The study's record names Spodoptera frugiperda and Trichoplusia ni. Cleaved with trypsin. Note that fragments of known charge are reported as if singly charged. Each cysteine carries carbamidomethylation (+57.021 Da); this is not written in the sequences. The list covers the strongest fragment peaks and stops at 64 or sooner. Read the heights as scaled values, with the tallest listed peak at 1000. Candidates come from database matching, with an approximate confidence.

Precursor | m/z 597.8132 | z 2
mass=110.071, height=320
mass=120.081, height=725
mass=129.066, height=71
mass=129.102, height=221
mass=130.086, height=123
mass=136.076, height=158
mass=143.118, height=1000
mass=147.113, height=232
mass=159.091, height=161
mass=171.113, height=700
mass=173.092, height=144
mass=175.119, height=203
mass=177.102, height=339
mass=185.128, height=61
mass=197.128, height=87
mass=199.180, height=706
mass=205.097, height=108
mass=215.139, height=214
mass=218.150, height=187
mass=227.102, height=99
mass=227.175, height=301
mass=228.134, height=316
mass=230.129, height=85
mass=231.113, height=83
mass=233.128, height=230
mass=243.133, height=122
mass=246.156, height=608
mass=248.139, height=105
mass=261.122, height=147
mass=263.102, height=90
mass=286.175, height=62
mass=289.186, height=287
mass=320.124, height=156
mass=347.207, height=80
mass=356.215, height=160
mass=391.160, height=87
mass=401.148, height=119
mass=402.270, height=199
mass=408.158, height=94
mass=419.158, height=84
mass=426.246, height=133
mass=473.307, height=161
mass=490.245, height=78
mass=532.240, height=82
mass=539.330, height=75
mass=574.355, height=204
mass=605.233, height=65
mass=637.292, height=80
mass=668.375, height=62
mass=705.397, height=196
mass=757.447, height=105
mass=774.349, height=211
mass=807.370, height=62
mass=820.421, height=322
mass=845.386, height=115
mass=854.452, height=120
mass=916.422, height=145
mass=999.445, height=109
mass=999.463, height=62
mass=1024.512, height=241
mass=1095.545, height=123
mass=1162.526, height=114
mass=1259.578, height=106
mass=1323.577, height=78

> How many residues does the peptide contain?
Peptide length = 12 residues.

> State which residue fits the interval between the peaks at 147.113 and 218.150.
Observed 71.037, residue mass 71.037, matched to alanine (A).

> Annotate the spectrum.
[(120.081, "immonium F"), (129.066, "internal AG"), (129.102, "y1-H2O"), (130.086, "y1-NH3"), (143.118, "a2"), (147.113, "y1"), (171.113, "b2"), (173.092, "internal TA"), (177.102, "internal GF-CO"), (185.128, "internal AL"), (205.097, "internal GF"), (218.150, "y2"), (228.134, "b3"), (263.102, "internal FD"), (286.175, "internal TAL"), (289.186, "y3"), (320.124, "internal GFD"), (391.160, "internal AGFD"), (402.270, "y4"), (419.158, "internal DMTA"), (473.307, "y5"), (574.355, "y6"), (705.397, "y7"), (820.421, "y8"), (1024.512, "y10"), (1095.545, "y11")]

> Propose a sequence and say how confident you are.
VAGFDMTALAAK
Match probability: 99%
Next best: none in contention

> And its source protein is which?
Sterol carrier protein 2 (LOC118271672, A0A9R0ELN5, Spodoptera frugiperda), residues 264 to 275.

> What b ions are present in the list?
b2 and b3.